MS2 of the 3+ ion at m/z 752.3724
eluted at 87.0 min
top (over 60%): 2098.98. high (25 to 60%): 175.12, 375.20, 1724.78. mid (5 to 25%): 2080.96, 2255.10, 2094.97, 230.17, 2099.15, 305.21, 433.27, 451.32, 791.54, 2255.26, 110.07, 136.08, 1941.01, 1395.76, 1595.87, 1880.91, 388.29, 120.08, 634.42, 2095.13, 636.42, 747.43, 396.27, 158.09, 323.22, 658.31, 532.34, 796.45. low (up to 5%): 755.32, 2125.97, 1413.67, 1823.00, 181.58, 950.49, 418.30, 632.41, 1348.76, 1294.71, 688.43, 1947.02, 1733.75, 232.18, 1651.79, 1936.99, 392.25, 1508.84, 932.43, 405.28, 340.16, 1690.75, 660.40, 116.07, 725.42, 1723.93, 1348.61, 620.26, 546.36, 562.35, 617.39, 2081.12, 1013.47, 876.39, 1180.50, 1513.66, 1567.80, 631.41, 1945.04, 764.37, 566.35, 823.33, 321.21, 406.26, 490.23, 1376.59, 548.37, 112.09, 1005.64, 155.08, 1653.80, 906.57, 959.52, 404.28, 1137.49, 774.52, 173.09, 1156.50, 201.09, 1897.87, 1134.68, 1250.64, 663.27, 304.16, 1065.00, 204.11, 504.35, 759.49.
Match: not identified
Neutral mass: 2254.095 Da

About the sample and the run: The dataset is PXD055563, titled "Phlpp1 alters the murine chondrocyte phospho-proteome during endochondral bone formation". Sample: Mus musculus. The digest was prepared with trypsin. Data were collected on Orbitrap Fusion Lumos.